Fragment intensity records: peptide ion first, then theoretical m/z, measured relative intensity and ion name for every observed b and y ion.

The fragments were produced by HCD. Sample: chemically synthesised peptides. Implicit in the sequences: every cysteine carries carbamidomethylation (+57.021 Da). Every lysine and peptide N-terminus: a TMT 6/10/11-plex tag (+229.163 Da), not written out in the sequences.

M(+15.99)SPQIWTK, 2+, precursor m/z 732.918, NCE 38
376.276/69 [y1], 377.206/31 [b1], 464.238/17 [b2], 477.323/66 [y2], 501.303/3 [y6++]
544.819/2 [y7++], 663.403/100 [y3], 689.349/10 [b4], 776.487/29 [y4], 802.433/7 [b5]
904.545/7 [y5], 988.512/2 [b6], 1001.598/54 [y6], 1088.630/18 [y7]

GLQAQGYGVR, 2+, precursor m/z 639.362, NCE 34
175.119/100 [y1], 287.192/40 [b1], 331.209/9 [y3], 400.276/37 [b2], 528.334/60 [b3]
551.294/25 [y5], 599.371/37 [b4], 679.352/15 [y6], 727.430/51 [b5], 750.389/32 [y7]
784.451/74 [b6], 878.448/36 [y8], 947.515/40 [b7], 991.532/12 [y9], 1004.536/61 [b8]
1103.605/42 [b9]

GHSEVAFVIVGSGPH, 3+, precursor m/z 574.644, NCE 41
156.077/100 [y1], 212.629/9 [b2++], 253.130/30 [y2], 256.145/17 [b3++], 287.192/5 [b1]
310.151/19 [y3], 320.666/78 [b4++], 370.200/57 [b5++], 397.183/13 [y4], 405.719/50 [b6++]
424.251/20 [b2], 454.204/31 [y5], 479.253/7 [b7++], 511.283/8 [b3], 553.273/24 [y6]
640.325/29 [b4], 666.357/13 [y7], 739.394/11 [b5], 765.425/5 [y8], 810.431/20 [b6]
912.494/2 [y9], 957.499/7 [b7]

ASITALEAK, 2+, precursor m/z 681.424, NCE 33
301.207/69 [b1], 376.276/61 [y1], 388.239/63 [b2], 447.313/96 [y2], 501.323/61 [b3]
576.355/59 [y3], 602.371/60 [b4], 673.408/75 [b5], 689.440/59 [y4], 760.477/54 [y5]
786.492/57 [b6], 861.524/100 [y6], 915.535/79 [b7], 974.608/24 [y7], 986.572/32 [b8]
1061.640/64 [y8]

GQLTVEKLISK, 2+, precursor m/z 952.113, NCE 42
287.192/35 [b1], 376.276/85 [y1], 415.250/100 [b2], 463.308/42 [y2], 528.334/42 [b3]
576.392/24 [y3], 607.879/36 [b7++], 629.382/69 [b4], 664.421/16 [b8++], 689.476/24 [y4]
728.450/32 [b5], 857.493/48 [b6], 1046.734/16 [y5], 1175.776/11 [y6], 1214.751/42 [b7]
1327.835/24 [b8], 1375.892/8 [y8], 1440.919/10 [b9]

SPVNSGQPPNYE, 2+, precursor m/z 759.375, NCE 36
148.060/2 [y1], 311.124/8 [y2], 317.202/21 [b1], 414.255/1 [b2], 425.167/2 [y3]
513.323/14 [b3], 522.219/19 [y4], 619.272/100 [y5], 627.366/13 [b4], 714.398/9 [b5]
771.420/25 [b6], 899.478/59 [b7]